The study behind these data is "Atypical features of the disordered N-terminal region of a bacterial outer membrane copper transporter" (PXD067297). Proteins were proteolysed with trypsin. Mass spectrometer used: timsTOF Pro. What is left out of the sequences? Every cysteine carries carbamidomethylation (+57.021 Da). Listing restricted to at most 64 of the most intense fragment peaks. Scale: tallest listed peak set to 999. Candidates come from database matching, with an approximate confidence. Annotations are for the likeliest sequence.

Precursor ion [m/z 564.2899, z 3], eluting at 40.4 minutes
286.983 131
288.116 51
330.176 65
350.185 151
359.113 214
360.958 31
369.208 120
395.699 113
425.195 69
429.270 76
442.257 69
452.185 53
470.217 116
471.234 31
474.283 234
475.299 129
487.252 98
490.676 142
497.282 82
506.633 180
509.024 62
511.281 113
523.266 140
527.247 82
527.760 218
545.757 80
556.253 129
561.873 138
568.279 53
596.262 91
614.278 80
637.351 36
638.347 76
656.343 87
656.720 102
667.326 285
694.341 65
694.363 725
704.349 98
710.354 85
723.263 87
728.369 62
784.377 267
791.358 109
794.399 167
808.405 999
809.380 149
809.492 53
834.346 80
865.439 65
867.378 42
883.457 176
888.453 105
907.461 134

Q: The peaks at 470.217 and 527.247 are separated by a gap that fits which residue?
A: That is a gap of 57.030, so it matches glycine (G) (residue mass 57.021).

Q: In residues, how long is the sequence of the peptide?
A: 16 residues in total.

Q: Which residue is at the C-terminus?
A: Residue: arginine (R).

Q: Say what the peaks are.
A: 288.116 (int. TEG) | 470.217 (b5) | 474.283 (y3) | 527.247 (b6) | 596.262 (b7-18) | 614.278 (b7) | 637.351 (y4) | 667.326 (y12-17^2) | 694.363 (y5) | 784.377 (b9) | 808.405 (y6) | 865.439 (b10-18) | 883.457 (b10) | 907.461 (y7)

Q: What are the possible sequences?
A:
1. APATEGSIGVNGYLWR, near certain, 99%

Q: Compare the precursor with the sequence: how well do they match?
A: Error in ppm: +0.2 (calculated m/z 564.2898).

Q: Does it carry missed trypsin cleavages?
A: The peptide contains none.